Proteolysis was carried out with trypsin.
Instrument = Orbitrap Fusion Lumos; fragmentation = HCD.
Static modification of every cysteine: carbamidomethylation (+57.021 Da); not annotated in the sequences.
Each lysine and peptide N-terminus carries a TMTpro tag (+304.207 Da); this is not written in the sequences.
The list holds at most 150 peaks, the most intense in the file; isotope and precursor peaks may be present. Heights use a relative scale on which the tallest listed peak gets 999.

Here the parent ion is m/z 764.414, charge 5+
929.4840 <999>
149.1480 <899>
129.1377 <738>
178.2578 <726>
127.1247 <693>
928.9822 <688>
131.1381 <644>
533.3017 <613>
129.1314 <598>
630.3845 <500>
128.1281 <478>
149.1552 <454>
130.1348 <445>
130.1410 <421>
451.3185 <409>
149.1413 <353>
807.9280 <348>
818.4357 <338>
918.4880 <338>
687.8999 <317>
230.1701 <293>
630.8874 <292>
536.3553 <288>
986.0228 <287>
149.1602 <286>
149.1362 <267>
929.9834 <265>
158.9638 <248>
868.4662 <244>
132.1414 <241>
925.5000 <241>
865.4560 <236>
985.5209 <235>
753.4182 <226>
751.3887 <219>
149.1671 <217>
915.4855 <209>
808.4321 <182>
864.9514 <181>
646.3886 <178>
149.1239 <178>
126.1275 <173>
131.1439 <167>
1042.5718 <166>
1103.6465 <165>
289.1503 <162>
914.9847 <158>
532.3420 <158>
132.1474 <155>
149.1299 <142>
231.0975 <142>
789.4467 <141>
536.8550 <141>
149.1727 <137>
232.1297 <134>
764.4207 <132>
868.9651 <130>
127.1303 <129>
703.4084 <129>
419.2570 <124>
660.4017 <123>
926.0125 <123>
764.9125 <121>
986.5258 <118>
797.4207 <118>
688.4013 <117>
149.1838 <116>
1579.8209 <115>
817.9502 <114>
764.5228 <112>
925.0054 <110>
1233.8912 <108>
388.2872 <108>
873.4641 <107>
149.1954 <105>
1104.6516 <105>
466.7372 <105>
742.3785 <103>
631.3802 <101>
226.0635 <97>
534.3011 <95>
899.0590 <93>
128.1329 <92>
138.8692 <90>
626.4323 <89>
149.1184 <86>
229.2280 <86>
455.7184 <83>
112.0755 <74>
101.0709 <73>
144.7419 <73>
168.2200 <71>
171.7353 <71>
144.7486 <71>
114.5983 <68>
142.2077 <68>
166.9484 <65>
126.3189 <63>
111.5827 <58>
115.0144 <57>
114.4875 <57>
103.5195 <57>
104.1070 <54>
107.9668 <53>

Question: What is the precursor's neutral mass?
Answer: Multiplying (m/z − 1.00728) by 5 gives a neutral mass of 3817.034 Da.

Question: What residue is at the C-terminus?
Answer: Lysine (K)

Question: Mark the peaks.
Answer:
ion	m/z
y1 +K	451.3185
y4(2+) +STK	536.3553
y6(2+) +GM	630.3845
y7(2+) +D	687.8999
y8(2+) +M	753.4182
y9(2+) +E	817.9502
y10(2+) +T	868.4662
y11(2+) +L	925.0054
b2 +GG	419.2570
b3 +N	533.3017
b4 +I	646.3886
b5 +G	703.4084
b6 +D	818.4357
b14(2+)	751.3887
b15(2+) +I	807.9280
b16(2+) +N	864.9514
b17(2+) +Q	928.9822
b18(2+) +I	985.5209
b14-18(2+)	742.3785
Q immonium	101.0709
reporter	126.1275
reporter	127.1247
reporter	127.1303
reporter	128.1281
reporter	128.1329
reporter	129.1314
reporter	129.1377
reporter	130.1348
reporter	130.1410
reporter	131.1381
reporter	131.1439
reporter	132.1414
reporter	132.1474
b3 M+1	534.3011
y4(2+) M+1	536.8550
y6(2+) M+1	630.8874
y7(2+) M+1	688.4013
b15(2+) M+1	808.4321
b16(2+) M+1	865.4560
y10(2+) M+1	868.9651
y11(2+) M+1	925.5000
b17(2+) M+1	929.4840
b17(2+) M+2	929.9834
b18(2+) M+1	986.0228
b18(2+) M+2	986.5258

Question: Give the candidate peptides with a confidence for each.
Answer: GGNIGDGGGAADRVINQILTEMDGMSTKK
Assignment confidence: 99%

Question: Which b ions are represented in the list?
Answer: b2, b3, b4, b5, b6, b14, b15, b16, b17 and b18.